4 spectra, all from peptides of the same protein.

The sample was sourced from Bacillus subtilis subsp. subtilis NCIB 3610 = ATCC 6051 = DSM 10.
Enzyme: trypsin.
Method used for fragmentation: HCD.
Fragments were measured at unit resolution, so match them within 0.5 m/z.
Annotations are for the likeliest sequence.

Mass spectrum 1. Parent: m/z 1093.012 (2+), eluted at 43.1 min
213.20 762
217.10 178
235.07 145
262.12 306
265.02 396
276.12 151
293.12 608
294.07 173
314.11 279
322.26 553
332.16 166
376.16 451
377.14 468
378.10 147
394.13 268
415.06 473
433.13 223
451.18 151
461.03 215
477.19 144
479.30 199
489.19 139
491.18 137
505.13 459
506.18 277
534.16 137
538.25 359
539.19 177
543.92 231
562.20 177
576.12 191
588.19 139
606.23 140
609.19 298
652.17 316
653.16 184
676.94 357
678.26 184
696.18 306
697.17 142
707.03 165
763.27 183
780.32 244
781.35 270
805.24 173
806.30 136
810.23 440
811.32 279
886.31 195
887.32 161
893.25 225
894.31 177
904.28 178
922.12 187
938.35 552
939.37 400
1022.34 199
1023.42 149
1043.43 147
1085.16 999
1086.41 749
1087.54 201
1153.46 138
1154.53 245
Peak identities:
mz,ion
262.12,y2 +DK
377.14,y3 +D
505.13,y4 +K
652.17,y5 +F
780.32,y6 +Q
893.25,y7 +I
1022.34,y8 +E
1153.46,y9 +M
415.06,b4
562.20,b5 +F
676.94,b6 +D
805.24,b7 +Q
904.28,b8 +V
763.27,y6-NH3
886.31,b8-H2O
534.16,a5
378.10,y3 13C
1023.42,y8 13C
Ranked matches:
* TPTDFDQVQMEIQFKDDK	99%

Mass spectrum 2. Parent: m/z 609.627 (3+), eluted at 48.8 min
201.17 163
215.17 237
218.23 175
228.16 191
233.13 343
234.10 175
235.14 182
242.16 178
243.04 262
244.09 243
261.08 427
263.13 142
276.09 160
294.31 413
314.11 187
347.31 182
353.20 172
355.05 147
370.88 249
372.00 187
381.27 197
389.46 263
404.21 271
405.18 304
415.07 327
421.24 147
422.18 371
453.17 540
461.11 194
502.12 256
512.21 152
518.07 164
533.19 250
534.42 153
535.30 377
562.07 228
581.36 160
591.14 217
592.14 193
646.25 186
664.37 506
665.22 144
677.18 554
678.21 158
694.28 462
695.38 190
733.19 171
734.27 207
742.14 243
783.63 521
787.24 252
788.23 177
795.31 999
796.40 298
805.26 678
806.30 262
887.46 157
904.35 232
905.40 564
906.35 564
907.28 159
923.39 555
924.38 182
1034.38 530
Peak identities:
mz,ion
294.31,y2 +FK
422.18,y3 +Q
535.30,y4 +I
664.37,y5 +E
795.31,y6 +M
923.39,y7 +Q
512.21,y8++ +V
415.07,b4
677.18,b6 +FD
805.26,b7 +Q
904.35,b8 +V
453.17,b8++
276.09,y2-H2O
404.21,y3-H2O
405.18,y3-NH3
646.25,y5-H2O
787.24,b7-H2O
694.28,b12-H2O++
665.22,y5 13C
678.21,b6 13C
796.40,y6 13C
806.30,b7 13C
924.38,y7 13C
Ranked matches:
* TPTDFDQVQMEIQFK	99%

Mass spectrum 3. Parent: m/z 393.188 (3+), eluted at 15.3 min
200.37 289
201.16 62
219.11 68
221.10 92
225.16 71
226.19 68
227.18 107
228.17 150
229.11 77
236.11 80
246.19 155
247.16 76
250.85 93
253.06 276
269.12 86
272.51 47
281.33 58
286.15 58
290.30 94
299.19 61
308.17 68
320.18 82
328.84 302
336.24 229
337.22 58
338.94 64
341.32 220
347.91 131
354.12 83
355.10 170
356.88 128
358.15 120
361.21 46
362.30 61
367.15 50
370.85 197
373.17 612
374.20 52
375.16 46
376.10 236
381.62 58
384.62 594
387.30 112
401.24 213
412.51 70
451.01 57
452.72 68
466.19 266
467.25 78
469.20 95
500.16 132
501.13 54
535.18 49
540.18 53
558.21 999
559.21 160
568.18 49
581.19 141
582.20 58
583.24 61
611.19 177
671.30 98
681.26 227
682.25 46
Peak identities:
mz,ion
246.19,y2 +VK
466.19,y4 +GY
581.19,y5 +D
253.06,b2 +DH
354.12,b3 +T
469.20,b4 +D
299.19,b5++ +K
356.88,b6++ +D
228.17,y2-H2O
355.10,y6++ or y9+++
387.30,p-H2O+++
467.25,y4 13C
582.20,y5 13C
Ranked matches:
* DHTDKDGYVK	99%

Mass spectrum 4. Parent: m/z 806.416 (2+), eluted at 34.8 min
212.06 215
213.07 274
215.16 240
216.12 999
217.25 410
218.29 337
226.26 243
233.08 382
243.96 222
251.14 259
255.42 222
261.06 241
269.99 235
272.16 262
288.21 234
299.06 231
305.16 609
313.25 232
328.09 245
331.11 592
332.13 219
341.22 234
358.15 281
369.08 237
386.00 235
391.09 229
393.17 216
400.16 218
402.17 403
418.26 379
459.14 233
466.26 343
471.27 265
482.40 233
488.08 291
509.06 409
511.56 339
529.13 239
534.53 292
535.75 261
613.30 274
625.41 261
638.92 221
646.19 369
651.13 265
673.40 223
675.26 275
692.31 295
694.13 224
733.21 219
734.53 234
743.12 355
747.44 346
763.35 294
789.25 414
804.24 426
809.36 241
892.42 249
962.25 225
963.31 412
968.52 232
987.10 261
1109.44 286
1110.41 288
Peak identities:
mz,ion
305.16,y3 +SAK
418.26,y4 +L
646.19,y6 +LD
747.44,y7 +T
804.24,y8 +G
1109.44,y11 +FAS
216.12,b2 +SK
331.11,b3 +D
402.17,b4 +A
Ranked matches:
* SKDATFASGTLDLSAK	99%

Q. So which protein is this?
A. Major biofilm matrix component (tasA, P54507).

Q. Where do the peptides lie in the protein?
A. SKDATFASGTLDLSAK (34-49), TPTDFDQVQMEIQFK (187-201), TPTDFDQVQMEIQFKDDK (187-204), DHTDKDGYVK (241-250).

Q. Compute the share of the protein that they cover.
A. 44 of 261 residues; coverage 17%.